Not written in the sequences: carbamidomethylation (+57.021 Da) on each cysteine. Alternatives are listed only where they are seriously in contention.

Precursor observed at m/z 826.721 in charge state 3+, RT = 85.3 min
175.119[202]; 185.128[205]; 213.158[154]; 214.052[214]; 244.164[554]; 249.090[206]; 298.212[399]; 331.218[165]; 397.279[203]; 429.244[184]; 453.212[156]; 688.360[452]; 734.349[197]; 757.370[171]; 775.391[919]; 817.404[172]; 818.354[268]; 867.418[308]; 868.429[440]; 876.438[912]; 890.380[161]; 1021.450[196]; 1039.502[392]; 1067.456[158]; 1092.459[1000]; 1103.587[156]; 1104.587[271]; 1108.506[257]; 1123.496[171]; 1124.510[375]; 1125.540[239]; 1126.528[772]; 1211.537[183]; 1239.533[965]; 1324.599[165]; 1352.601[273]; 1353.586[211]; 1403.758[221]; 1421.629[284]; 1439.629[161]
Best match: TADTTREDMAFLSYTSGTTGQPK
Conf.: 90%
Chemical formula: C104H164N28O40S | Protein: Acyl-coenzyme A synthetase (BATR1942_12515, A0ABM5LZX6) | Protein's organism: Bacillus atrophaeus | Residues whose order the peaks leave open: T1-D8, M9-A10, G17-T19, G20-Q21, P22-K23
Matched peaks: 244.16 (y2) | 429.24 (y4) | 688.36 (y7) | 775.39 (y8) | 876.44 (y9) | 890.38 (b8) | 1039.50 (y10) | 1092.46 (b10) | 1126.53 (y11) | 1211.54 (a11) | 1239.53 (b11) | 1352.60 (b12) | 1421.63 (b13-H2O) | 1439.63 (b13)

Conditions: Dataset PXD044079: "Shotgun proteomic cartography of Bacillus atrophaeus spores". The specimen is from Bacillus atrophaeus ATCC 9372. Recorded for this sample: strain: ATCC 9372; material: spores; extract: SDS-PAGE single band, trypsin digest. Digestion protease: trypsin. MS instrument: Q Exactive HF.